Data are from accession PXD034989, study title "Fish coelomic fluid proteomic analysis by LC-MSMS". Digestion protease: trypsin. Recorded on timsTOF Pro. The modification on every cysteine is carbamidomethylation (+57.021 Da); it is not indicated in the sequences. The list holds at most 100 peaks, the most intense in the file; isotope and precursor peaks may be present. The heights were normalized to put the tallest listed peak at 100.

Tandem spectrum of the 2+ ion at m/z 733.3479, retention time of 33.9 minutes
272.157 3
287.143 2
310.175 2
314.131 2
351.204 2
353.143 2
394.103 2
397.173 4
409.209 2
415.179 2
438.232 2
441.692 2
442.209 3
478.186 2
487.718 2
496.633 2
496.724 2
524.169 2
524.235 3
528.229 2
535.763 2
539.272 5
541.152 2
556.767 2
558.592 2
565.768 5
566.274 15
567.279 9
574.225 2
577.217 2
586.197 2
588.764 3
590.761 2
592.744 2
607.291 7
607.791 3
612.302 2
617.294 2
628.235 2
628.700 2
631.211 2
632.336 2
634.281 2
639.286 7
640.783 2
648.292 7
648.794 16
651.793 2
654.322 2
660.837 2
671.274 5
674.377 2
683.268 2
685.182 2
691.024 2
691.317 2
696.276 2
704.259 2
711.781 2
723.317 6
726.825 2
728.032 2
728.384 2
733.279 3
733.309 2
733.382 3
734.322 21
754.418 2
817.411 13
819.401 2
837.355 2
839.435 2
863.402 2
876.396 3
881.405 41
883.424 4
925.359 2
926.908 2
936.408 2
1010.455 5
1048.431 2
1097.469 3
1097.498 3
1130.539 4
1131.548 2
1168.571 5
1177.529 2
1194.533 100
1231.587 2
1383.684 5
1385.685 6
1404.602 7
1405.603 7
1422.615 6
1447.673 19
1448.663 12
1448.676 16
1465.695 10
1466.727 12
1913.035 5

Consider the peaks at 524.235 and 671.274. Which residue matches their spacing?
The step is 147.039; methionine (M) with oxidation has residue mass 147.035 and matches it.

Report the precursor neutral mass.
The calculation (m/z − 1.00728) × 2 returns 1464.681 Da.

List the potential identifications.
GLTPSEPIM[Oxidation]TM[Oxidation]EK, secure, 99%

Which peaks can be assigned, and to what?
1194.533 y10+; 881.405 y7+; 817.411 y7-CH4SO+; 648.292 y11++; 639.286 y11-H2O++; 1010.455 y8+; 671.274 y5+; 1130.539 y10-CH4SO+; 588.764 y10-H2O++; 1097.498 y9+; 524.235 y4+; 272.157 b3+; 415.179 internal-TPSE; 438.232 b5-H2O+; 314.131 internal-PSE; 1131.548 y10-CH4SO+ iso1; 1231.587 y11-CH4SO+; 496.724 y8-H2O++; 863.402 y7-H2O+; 1177.529 y10-NH3+; 351.204 b4-H2O+

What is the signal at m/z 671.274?
Peak at m/z 671.274, assigned y5+: the last 5 residues (MTMEK), charge 1+.

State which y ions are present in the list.
y4, y5, y7, y8, y9, y10 and y11.